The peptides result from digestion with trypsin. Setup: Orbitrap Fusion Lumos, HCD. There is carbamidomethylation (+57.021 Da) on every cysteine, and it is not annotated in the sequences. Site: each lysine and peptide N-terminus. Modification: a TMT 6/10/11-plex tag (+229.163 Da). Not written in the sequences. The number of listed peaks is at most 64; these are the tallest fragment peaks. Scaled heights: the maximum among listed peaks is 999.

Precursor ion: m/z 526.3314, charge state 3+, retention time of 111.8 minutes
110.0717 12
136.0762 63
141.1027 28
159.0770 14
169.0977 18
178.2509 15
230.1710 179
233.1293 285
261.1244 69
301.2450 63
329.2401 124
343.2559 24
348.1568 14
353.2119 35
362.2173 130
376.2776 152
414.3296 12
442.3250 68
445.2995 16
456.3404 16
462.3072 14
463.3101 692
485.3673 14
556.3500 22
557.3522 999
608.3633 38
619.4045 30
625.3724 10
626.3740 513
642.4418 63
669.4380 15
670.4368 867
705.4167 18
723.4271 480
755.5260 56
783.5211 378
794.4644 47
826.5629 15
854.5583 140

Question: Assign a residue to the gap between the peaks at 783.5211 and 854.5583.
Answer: Delta = 71.0372; match: alanine (A) (residue mass 71.0371).

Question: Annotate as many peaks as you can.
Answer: y(1) +K 376.2776 | y(2) +S 463.3101 | y(3) +Y 626.3740 | y(4) +P 723.4271 | y(4) 2+ 362.2173 | y(5) +A 794.4644 | b(1) +V 329.2401 | b(2) +I 442.3250 | b(3) +D 557.3522 | b(4) +L 670.4368 | b(5) +L 783.5211 | b(6) +A 854.5583 | y(2)-H2O 445.2995 | y(3)-H2O 608.3633 | y(4)-H2O 705.4167 | y(4)-H2O 2+ 353.2119 | a(1) 301.2450 | a(2) 414.3296 | a(4) 642.4418 | a(5) 755.5260 | a(6) 826.5629 | int(AP-CO) 141.1027 | int(AP) 169.0977 | int(PY-CO) 233.1293 | int(PY) 261.1244 | int(PYS) 348.1568 | Imm-Y 136.0762 | tag ion 230.1710

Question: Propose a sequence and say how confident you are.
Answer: VIDLLAPYSK
Estimated confidence: 0.99

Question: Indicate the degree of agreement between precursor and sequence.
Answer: The calculated m/z equals 526.3287; accordingly, the error equals +5.2 ppm.